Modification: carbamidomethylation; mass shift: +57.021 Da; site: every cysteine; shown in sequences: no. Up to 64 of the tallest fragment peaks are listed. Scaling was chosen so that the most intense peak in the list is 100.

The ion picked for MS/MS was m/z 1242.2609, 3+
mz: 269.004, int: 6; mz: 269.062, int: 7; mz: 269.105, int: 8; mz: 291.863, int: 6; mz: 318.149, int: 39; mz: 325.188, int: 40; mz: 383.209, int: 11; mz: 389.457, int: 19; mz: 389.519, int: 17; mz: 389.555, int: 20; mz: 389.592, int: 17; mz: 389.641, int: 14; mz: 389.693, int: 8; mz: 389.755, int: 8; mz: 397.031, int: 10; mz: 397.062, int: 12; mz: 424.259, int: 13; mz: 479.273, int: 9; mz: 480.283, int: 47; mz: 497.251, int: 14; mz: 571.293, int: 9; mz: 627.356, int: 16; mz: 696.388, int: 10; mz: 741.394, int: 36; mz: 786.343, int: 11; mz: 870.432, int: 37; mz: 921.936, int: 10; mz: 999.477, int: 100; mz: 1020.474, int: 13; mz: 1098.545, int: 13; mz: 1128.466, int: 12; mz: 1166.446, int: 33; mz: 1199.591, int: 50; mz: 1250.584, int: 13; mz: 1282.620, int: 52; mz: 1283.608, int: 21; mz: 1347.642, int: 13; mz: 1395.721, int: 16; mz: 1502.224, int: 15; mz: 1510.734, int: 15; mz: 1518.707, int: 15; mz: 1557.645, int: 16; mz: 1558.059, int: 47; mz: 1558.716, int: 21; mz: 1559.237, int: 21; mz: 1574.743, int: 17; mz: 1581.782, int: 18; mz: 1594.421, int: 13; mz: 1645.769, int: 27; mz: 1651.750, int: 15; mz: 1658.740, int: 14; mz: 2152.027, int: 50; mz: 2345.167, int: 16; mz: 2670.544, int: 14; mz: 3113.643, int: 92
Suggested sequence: AGVPVWNGLTDDFHPTQMLADIM(+15.99)TVEENFGYLK (confidence 0.90)
Mods: oxidation on M23
Calculated monoisotopic mass: 3723.7589 Da
Mass error: +0.5 ppm
Share of listed intensity explained: 42%
Measured neutral mass: 3723.761 Da
Residues the ladder does not order: A1-P4, W6-D12, F13-L19, D21-M23, Y31-K33
Annotation:
mz: 269.004, int: 6, annotation: ?; mz: 269.062, int: 7, annotation: ?; mz: 269.105, int: 8, annotation: ?; mz: 291.863, int: 6, annotation: ?; mz: 318.149, int: 39, annotation: ?; mz: 325.188, int: 40, annotation: b4; mz: 383.209, int: 11, annotation: int. PVW; mz: 389.457, int: 19, annotation: ?; mz: 389.519, int: 17, annotation: ?; mz: 389.555, int: 20, annotation: ?; mz: 389.592, int: 17, annotation: ?; mz: 389.641, int: 14, annotation: ?; mz: 389.693, int: 8, annotation: ?; mz: 389.755, int: 8, annotation: ?; mz: 397.031, int: 10, annotation: ?; mz: 397.062, int: 12, annotation: ?; mz: 424.259, int: 13, annotation: b5; mz: 479.273, int: 9, annotation: ?; mz: 480.283, int: 47, annotation: y4; mz: 497.251, int: 14, annotation: int. PVWN; mz: 571.293, int: 9, annotation: int. PTQML; mz: 627.356, int: 16, annotation: y5; mz: 696.388, int: 10, annotation: ?; mz: 741.394, int: 36, annotation: y6; mz: 786.343, int: 11, annotation: ?; mz: 870.432, int: 37, annotation: y7; mz: 921.936, int: 10, annotation: ?; mz: 999.477, int: 100, annotation: y8; mz: 1020.474, int: 13, annotation: ?; mz: 1098.545, int: 13, annotation: y9; mz: 1128.466, int: 12, annotation: ?; mz: 1166.446, int: 33, annotation: ?; mz: 1199.591, int: 50, annotation: y10; mz: 1250.584, int: 13, annotation: y21^2+; mz: 1282.620, int: 52, annotation: ?; mz: 1283.608, int: 21, annotation: ?; mz: 1347.642, int: 13, annotation: ?; mz: 1395.721, int: 16, annotation: y12-CH4SO; mz: 1502.224, int: 15, annotation: ?; mz: 1510.734, int: 15, annotation: y13-CH4SO; mz: 1518.707, int: 15, annotation: ?; mz: 1557.645, int: 16, annotation: ?; mz: 1558.059, int: 47, annotation: ?; mz: 1558.716, int: 21, annotation: ?; mz: 1559.237, int: 21, annotation: ?; mz: 1574.743, int: 17, annotation: y13; mz: 1581.782, int: 18, annotation: y14-CH4SO; mz: 1594.421, int: 13, annotation: ?; mz: 1645.769, int: 27, annotation: y14; mz: 1651.750, int: 15, annotation: b30^2+; mz: 1658.740, int: 14, annotation: ?; mz: 2152.027, int: 50, annotation: ?; mz: 2345.167, int: 16, annotation: ?; mz: 2670.544, int: 14, annotation: ?; mz: 3113.643, int: 92, annotation: ?

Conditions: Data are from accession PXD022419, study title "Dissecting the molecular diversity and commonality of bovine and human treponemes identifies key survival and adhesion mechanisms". Sample conditions: organism: Treponema phagedenis; material: cell pellet. The protease here was trypsin. Note that the instrument was Q Exactive.